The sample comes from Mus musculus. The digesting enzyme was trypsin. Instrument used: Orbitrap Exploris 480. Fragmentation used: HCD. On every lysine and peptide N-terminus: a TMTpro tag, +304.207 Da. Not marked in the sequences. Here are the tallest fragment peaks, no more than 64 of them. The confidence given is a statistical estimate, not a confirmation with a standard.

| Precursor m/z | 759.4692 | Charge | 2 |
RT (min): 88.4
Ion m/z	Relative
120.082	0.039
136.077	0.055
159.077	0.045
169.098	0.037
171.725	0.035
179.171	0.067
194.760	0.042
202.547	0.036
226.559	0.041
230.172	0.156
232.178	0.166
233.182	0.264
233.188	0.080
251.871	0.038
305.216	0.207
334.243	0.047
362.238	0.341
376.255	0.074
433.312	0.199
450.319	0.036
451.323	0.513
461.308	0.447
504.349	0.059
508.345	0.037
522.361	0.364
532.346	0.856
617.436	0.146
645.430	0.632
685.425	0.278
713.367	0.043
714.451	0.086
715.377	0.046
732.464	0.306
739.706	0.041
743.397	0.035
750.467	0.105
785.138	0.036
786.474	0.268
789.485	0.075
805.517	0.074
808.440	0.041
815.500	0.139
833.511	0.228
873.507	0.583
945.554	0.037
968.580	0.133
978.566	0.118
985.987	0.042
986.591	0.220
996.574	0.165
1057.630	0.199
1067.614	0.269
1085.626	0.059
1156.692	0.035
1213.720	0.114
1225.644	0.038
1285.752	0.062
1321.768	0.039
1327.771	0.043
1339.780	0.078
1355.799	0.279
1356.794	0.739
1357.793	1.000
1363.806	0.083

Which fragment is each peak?
451.323 (y1), 522.361 (y2), 685.425 (y3), 786.474 (y4), 873.507 (y5), 986.591 (y6), 1057.630 (y7), 1156.692 (y8), 362.238 (b1), 461.308 (b2), 532.346 (b3), 645.430 (b4), 732.464 (b5), 833.511 (b6), 996.574 (b7), 1067.614 (b8), 968.580 (y6-H2O), 714.451 (b5-H2O), 815.500 (b6-H2O), 978.566 (b7-H2O), 334.243 (a1), 433.312 (a2), 504.349 (a3), 617.436 (a4), 805.517 (a6), 750.467 (p-H2O 2+), 136.077 (immonium Y), 305.216 (intact tag)

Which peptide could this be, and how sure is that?
GVAISTYAK
Conf.: 0.99

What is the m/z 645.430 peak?
m/z 645.430 is labelled b4, which refers to the first 4 residues (GVAI), charge 1+.